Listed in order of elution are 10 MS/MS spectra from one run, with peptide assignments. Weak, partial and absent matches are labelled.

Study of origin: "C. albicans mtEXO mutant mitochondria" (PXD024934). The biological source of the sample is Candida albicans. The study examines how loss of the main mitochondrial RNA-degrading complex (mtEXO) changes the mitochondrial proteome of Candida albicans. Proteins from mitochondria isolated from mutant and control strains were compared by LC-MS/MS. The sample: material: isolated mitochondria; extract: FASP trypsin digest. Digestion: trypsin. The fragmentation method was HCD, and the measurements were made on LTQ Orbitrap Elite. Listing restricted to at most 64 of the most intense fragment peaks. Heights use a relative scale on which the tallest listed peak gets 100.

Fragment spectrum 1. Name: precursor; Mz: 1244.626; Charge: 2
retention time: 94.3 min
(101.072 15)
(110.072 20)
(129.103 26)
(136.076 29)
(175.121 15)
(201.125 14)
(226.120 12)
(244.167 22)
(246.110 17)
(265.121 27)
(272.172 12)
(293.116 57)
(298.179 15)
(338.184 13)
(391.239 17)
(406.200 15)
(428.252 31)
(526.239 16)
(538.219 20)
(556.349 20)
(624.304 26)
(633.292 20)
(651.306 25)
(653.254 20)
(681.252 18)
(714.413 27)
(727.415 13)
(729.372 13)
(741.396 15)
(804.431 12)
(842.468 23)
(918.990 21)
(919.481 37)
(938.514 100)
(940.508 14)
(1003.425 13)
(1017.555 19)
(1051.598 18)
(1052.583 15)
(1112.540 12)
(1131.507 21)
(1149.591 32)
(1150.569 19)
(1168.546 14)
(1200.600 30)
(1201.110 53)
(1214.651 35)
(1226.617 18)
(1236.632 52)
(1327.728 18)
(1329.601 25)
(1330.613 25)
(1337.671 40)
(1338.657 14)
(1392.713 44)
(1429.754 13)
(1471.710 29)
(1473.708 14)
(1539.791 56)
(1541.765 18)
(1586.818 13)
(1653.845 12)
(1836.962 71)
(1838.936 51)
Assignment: EYISGTPSIFGVSGYSGAGTKPSPK picked at isotope +1, almost certain, 99%
Fragment annotation: [(129.103, "y1-H2O"), (136.076, "Y immonium"), (244.167, "y2"), (246.110, "int(SGT)"), (265.121, "a2"), (293.116, "b2"), (298.179, "int(PSI)"), (406.200, "b3"), (428.252, "y4"), (556.349, "y5"), (633.292, "b6-H2O"), (651.306, "b6"), (714.413, "y7"), (842.468, "y9"), (918.990, "y19++"), (1149.591, "y12"), (1236.632, "y13"), (1338.657, "b13"), (1392.713, "y15"), (1539.791, "y16"), (1836.962, "y19")]

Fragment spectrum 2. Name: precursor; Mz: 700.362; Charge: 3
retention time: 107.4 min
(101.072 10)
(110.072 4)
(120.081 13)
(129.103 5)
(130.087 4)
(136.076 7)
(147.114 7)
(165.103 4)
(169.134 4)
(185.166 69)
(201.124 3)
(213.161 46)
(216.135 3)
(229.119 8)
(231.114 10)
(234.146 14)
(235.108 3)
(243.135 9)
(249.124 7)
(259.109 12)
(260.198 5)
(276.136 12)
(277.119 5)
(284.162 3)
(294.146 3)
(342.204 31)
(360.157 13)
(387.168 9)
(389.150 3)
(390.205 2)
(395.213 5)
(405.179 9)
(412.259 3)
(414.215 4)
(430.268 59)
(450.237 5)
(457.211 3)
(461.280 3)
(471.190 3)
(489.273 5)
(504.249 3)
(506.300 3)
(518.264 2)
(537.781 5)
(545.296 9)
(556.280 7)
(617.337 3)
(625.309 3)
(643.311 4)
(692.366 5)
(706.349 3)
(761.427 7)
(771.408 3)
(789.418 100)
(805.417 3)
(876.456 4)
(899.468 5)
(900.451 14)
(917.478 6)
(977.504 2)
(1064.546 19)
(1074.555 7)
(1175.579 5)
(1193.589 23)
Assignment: IYHPNINSN[Deamidated]GNIC[Carbamidomethyl]LDILK, about even, 55%; or IYHPNIN[Deamidated]SNGNIC[Carbamidomethyl]LDILK, less likely, 10%; or IYHPNINSNGN[Deamidated]IC[Carbamidomethyl]LDILK, less likely, 10%
Too few site-determining ions to place the modification firmly.
Fragment annotation for the first candidate: [(110.072, "H immonium"), (129.103, "y1-H2O"), (130.087, "y1-NH3"), (136.076, "Y immonium"), (147.114, "y1"), (260.198, "y2"), (414.215, "b3"), (625.309, "b5"), (761.427, "y6")]

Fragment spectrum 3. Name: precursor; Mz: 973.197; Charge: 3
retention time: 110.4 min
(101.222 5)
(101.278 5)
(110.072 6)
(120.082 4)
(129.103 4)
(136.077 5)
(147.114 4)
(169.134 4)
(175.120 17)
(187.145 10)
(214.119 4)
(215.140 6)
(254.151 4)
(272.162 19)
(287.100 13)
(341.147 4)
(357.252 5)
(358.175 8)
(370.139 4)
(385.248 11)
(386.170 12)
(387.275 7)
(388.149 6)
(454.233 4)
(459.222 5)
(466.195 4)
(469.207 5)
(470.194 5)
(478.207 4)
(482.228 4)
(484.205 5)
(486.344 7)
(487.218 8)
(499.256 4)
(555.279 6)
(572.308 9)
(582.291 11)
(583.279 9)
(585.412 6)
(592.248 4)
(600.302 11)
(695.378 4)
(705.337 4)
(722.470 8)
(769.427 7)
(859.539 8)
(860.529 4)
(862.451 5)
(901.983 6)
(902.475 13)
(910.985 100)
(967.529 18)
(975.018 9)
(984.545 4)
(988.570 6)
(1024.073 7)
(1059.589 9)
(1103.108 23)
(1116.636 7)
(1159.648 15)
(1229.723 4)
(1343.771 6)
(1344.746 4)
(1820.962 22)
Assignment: LTN[Deamidated]GNVISALIPGEGHNLQEHHVVLVR, highly likely, 90%
Fragment annotation: [(110.072, "H immonium"), (175.120, "y1"), (187.145, "a2"), (214.119, "int(NV)"), (215.140, "b2"), (254.151, "int(ISA-H2O)"), (272.162, "int(ISA)"), (287.100, "int(N[Deamidated]GN)"), (341.147, "int(PGEG)"), (385.248, "int(ISAL)"), (386.170, "int(N[Deamidated]GNV)"), (387.275, "y3"), (388.149, "int(TN[Deamidated]GN)"), (478.207, "int(PGEGH)"), (484.205, "b5-NH3"), (486.344, "y4"), (572.308, "a6"), (582.291, "b6-H2O"), (583.279, "b6-NH3"), (585.412, "y5"), (592.248, "int(PGEGHN)"), (600.302, "b6"), (695.378, "b7-H2O"), (722.470, "y6"), (769.427, "y13++"), (859.539, "y7"), (862.451, "y15++"), (901.983, "y16-H2O++"), (902.475, "y16-NH3++"), (910.985, "y16++"), (967.529, "y17++"), (984.545, "b10"), (988.570, "y8"), (1024.073, "y18++"), (1059.589, "y19++"), (1103.108, "y20++"), (1116.636, "y9"), (1159.648, "y21++"), (1229.723, "y10"), (1343.771, "y11"), (1820.962, "y16")]

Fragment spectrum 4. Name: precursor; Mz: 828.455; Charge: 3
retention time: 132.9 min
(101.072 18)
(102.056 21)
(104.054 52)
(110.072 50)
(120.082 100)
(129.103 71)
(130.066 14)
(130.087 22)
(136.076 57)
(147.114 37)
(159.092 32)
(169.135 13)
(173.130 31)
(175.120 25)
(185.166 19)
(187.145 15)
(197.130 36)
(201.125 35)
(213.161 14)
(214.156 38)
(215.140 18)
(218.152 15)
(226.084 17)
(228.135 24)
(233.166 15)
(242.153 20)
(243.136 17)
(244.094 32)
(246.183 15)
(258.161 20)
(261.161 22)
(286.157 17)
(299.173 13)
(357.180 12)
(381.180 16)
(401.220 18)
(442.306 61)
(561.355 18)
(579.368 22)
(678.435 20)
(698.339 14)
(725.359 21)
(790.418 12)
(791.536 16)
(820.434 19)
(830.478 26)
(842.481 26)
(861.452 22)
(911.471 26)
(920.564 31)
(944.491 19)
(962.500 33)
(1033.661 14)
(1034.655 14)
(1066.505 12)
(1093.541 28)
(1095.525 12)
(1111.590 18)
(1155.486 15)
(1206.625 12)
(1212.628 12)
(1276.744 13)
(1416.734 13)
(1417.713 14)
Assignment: KFITNDAATMLNELEIVHPVVK picked at isotope +1, almost certain, 99%
Fragment annotation: [(102.056, "E immonium"), (104.054, "M immonium"), (110.072, "H immonium"), (120.082, "F immonium"), (129.103, "y1-H2O"), (130.087, "y1-NH3"), (147.114, "y1"), (169.135, "int(PV-CO)"), (173.130, "y3++"), (185.166, "int(IV-CO)"), (187.145, "int(IT-CO)"), (197.130, "int(PV)"), (213.161, "int(IV)"), (215.140, "int(IT)"), (226.084, "int(NE-H2O)"), (228.135, "int(LN)"), (233.166, "int(FI-CO)"), (243.136, "int(EL)"), (244.094, "int(NE)"), (246.183, "y2"), (258.161, "b2-H2O"), (261.161, "int(FI)"), (357.180, "int(LNE)"), (442.306, "y4"), (579.368, "y5"), (678.435, "y6"), (725.359, "b13++"), (790.418, "b7"), (861.452, "b8"), (920.564, "y8"), (944.491, "b9-H2O"), (962.500, "b9"), (1093.541, "b10"), (1206.625, "b11"), (1276.744, "y11")]

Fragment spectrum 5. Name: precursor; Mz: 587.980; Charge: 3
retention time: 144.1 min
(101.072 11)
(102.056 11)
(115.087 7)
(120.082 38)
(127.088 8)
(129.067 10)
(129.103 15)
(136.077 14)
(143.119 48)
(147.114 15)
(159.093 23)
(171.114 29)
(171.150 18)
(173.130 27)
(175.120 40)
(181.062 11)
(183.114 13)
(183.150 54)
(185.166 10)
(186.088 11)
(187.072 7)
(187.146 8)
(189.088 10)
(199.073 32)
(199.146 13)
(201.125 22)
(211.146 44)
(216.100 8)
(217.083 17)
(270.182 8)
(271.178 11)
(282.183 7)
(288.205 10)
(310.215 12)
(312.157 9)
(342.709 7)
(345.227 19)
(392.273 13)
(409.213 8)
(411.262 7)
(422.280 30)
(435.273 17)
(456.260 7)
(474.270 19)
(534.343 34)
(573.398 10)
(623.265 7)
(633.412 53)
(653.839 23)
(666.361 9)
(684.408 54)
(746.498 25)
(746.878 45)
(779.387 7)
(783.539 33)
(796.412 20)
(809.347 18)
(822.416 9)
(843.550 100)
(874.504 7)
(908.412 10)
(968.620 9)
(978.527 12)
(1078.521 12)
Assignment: GLVWEGSVLDPIEGIR plus a sodium ion in place of a proton (+21.982 Da), site not determined, highly likely, 90%
Fragment annotation: [(102.056, "E immonium"), (143.119, "a2"), (159.093, "W immonium"), (171.114, "b2"), (175.120, "y1"), (270.182, "b3"), (271.178, "y2-NH3"), (288.205, "y2"), (342.709, "y6++"), (345.227, "y3"), (456.260, "b4"), (474.270, "y4"), (653.839, "y12++"), (684.408, "y6"), (746.878, "y13++"), (796.412, "y14++"), (1078.521, "b10")]

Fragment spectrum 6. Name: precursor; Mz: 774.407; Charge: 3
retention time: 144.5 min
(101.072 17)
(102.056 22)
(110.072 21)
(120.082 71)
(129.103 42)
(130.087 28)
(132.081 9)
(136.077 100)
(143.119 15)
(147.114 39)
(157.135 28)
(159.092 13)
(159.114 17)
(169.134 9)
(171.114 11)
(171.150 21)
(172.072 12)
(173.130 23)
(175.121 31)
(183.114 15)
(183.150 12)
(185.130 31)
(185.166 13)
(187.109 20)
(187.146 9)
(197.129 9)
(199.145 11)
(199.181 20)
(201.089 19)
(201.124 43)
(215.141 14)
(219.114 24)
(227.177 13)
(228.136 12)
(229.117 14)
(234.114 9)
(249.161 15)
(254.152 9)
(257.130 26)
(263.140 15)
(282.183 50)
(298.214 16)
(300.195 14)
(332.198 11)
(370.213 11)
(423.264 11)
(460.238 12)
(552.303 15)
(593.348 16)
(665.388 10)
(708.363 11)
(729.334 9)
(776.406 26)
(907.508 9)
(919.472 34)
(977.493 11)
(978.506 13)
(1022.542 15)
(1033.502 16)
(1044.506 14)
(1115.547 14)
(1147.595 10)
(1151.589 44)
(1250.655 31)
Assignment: AILANPSTYEILNPNDFGLTR picked at isotope +2, about even, 50%; or AILAN[Deamidated]PSTYEILNPNDFGLTR picked at isotope +1, less likely, 20%
The 1 Da shift has two readings: isotope or deamidation.
Fragment annotation for the first candidate: [(102.056, "E immonium"), (120.082, "F immonium"), (136.077, "Y immonium"), (157.135, "a2"), (175.121, "y1"), (185.130, "b2"), (298.214, "b3"), (460.238, "y8++"), (593.348, "y5"), (708.363, "y6"), (776.406, "y13++"), (919.472, "y8"), (1033.502, "y9")]

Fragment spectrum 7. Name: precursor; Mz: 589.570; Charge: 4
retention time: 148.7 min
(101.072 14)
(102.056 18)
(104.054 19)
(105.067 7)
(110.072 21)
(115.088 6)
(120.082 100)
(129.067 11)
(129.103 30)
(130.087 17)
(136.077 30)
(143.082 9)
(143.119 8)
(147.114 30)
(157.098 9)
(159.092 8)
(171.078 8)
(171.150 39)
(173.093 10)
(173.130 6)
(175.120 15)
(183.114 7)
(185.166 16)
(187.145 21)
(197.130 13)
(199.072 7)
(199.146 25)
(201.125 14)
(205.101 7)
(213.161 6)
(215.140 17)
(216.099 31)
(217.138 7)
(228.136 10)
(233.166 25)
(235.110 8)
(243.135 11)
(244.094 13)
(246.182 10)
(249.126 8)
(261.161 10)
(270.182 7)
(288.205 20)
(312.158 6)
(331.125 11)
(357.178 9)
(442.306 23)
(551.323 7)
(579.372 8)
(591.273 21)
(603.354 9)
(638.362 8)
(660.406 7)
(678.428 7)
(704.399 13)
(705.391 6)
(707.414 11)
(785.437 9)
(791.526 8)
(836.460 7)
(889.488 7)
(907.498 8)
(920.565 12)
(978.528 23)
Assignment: FITNDAATMLNELEIVHPVVK picked at isotope +1, almost certain, 98%
Fragment annotation: [(102.056, "E immonium"), (104.054, "M immonium"), (110.072, "H immonium"), (120.082, "F immonium"), (129.103, "y1-H2O"), (130.087, "y1-NH3"), (147.114, "y1"), (173.130, "y3++"), (233.166, "a2"), (246.182, "y2"), (261.161, "b2"), (331.125, "int(TND)"), (357.178, "int(LNE)"), (442.306, "y4"), (579.372, "y5"), (591.273, "b5"), (678.428, "y6"), (791.526, "y7"), (920.565, "y8")]

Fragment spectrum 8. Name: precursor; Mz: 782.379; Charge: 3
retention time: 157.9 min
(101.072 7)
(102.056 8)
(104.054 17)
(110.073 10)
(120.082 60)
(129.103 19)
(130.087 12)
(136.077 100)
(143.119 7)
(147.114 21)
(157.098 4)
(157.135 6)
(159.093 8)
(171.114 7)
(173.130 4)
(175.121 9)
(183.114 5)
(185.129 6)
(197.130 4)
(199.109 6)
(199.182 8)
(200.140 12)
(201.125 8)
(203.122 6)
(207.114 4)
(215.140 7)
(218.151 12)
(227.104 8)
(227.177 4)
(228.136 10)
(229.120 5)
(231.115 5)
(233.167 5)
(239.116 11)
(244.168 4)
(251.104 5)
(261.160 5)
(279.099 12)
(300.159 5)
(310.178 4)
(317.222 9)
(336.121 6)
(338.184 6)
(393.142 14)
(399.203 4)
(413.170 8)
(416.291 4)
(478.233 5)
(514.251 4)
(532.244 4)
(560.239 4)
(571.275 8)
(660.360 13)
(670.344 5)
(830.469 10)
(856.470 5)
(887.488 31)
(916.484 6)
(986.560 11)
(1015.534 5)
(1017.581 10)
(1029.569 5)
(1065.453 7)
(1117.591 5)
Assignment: YDNLPEN[Deamidated]AFYMVGGIEDVVAK, about even, 60%; or YDNLPENAFYMVGGIEDVVAK picked at isotope +1, less likely, 30%
The 1 Da shift has two readings: isotope or deamidation.
Fragment annotation for the first candidate: [(102.056, "E immonium"), (104.054, "M immonium"), (120.082, "F immonium"), (129.103, "y1-H2O"), (130.087, "y1-NH3"), (136.077, "Y immonium"), (143.119, "int(GI-CO)"), (147.114, "y1"), (157.098, "int(VG)"), (171.114, "int(GI)"), (199.109, "int(PE-CO)"), (200.140, "y2-H2O"), (201.125, "y2-NH3"), (203.122, "int(MV-CO)"), (218.151, "y2"), (227.104, "int(PE)"), (228.136, "int(NL)"), (231.115, "int(MV)"), (251.104, "a2"), (279.099, "b2"), (300.159, "int(GIE)"), (317.222, "y3"), (393.142, "b3"), (413.170, "int(PEN[Deamidated]A)"), (416.291, "y4"), (560.239, "int(PEN[Deamidated]AF)"), (660.360, "y6"), (830.469, "y8"), (887.488, "y9"), (986.560, "y10"), (1065.453, "b9"), (1117.591, "y11")]

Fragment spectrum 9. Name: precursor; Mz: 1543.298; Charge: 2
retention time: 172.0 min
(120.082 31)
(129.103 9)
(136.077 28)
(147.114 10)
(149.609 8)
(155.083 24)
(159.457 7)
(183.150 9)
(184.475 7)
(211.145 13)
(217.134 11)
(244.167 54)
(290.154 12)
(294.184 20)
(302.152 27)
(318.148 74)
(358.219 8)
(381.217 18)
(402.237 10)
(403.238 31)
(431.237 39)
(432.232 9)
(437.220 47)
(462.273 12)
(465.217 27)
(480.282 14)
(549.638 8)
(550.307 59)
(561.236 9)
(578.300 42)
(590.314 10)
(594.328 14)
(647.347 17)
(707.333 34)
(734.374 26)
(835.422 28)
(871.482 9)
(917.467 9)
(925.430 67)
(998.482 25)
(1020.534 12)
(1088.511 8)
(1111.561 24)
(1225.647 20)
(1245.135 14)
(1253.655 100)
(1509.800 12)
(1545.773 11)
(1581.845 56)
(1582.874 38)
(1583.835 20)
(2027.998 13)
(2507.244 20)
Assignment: FPGYLPPVSVNSEDPLFLLYTSGSTGTPK picked at isotope +2, highly likely, 90%; or FPGYLPPVSVN[Deamidated]SEDPLFLLYTSGSTGTPK picked at isotope +1, less likely, 5%
The 1 Da shift has two readings: isotope or deamidation.
Fragment annotation for the first candidate: [(120.082, "F immonium"), (129.103, "y1-H2O"), (136.077, "Y immonium"), (147.114, "y1"), (155.083, "int(PG)"), (183.150, "int(LP-CO)"), (211.145, "int(LP)"), (217.134, "a2"), (244.167, "y2"), (294.184, "int(PPV)"), (302.152, "b3"), (318.148, "int(PGY)"), (381.217, "int(PPVS)"), (402.237, "y4"), (437.220, "a4"), (465.217, "b4"), (480.282, "int(PPVSV)"), (550.307, "a5"), (578.300, "b5"), (590.314, "y6"), (594.328, "int(PPVSVN)"), (647.347, "y7"), (734.374, "y8"), (835.422, "y9"), (871.482, "b8"), (998.482, "y10"), (1111.561, "y11"), (1245.135, "y24-NH3++"), (1253.655, "y24++"), (1581.845, "y15")]

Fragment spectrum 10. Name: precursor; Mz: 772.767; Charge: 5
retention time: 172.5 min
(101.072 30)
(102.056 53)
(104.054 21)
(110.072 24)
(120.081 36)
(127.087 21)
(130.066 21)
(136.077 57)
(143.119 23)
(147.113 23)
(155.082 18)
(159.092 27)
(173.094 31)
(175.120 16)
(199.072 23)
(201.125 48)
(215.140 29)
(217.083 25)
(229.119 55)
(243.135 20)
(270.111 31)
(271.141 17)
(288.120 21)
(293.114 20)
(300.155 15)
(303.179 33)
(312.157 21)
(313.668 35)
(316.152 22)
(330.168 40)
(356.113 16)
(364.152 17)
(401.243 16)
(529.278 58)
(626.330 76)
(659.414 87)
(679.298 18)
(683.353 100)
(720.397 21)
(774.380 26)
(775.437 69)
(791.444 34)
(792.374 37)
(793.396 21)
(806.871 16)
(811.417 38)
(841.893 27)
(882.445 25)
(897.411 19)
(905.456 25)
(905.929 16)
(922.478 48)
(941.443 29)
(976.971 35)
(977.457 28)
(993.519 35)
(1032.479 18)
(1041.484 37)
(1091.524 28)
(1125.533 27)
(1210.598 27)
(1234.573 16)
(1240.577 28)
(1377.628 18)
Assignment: ITDVYEALEEDIDTAVEAAQAAYHN[Deamidated]GWAQGPPEQR picked at isotope +1, highly likely, 90%
Fragment annotation: [(101.072, "Q immonium"), (102.056, "E immonium"), (110.072, "H immonium"), (127.087, "int(GP-CO)"), (136.077, "Y immonium"), (155.082, "int(GP)"), (159.092, "W immonium"), (173.094, "int(TA)"), (175.120, "y1"), (199.072, "int(TD-H2O)"), (201.125, "int(DI-CO)"), (215.140, "b2"), (217.083, "int(TD)"), (229.119, "int(DI)"), (243.135, "int(LE)"), (270.111, "int(DTA-H2O)"), (271.141, "int(AAQ)"), (288.120, "int(DTA)"), (293.114, "int(YE)"), (300.155, "int(AVE)"), (303.179, "y2"), (312.157, "b3-H2O"), (313.668, "y5++"), (316.152, "int(TDV)"), (330.168, "b3"), (364.152, "int(YEA)"), (529.278, "y4"), (626.330, "y5"), (683.353, "y6"), (774.380, "b7-H2O"), (792.374, "b7"), (793.396, "y7-H2O"), (811.417, "y7"), (841.893, "y15++"), (882.445, "y8"), (897.411, "y16-NH3++"), (905.456, "b8"), (905.929, "y16++"), (941.443, "y17++"), (976.971, "y18++"), (1032.479, "y19-H2O++"), (1041.484, "y19++"), (1234.573, "y23++"), (1240.577, "y11"), (1377.628, "y12")]